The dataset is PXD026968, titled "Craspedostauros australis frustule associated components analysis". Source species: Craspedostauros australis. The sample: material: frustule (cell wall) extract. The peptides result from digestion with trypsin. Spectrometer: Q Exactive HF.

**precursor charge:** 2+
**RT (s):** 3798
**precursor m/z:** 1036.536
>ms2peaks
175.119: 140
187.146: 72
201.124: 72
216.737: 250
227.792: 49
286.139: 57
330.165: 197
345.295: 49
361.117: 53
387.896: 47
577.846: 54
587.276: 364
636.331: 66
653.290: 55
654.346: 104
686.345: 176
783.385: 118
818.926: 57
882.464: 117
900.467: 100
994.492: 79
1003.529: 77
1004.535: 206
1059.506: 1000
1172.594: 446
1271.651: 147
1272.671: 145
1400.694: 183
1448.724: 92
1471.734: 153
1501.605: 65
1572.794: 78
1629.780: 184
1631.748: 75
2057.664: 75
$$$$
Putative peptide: TLDLGTAEVLPFEVPAEDR 99%
Modified residues: none
Elemental formula: C92H146N22O32
Calculated monoisotopic mass: 2071.0474 Da
From protein: GS catalytic domain-containing protein (CAUS1442_LOCUS2301, A0A7R9WNK5)
Protein positions: 67-85
Organism: Craspedostauros australis
Annotation:
y1 175.119
a2 187.146
internal DLG 286.139
b3 330.165
y5 587.276
y11^2 636.331
b7-H2O 654.346
y6 686.345
b8-H2O 783.385
b9-H2O 882.464
b9 900.467
y9 1059.506
y10 1172.594
y11 1271.651
y12 1400.694
y13 1471.734
y14 1572.794
y15 1629.780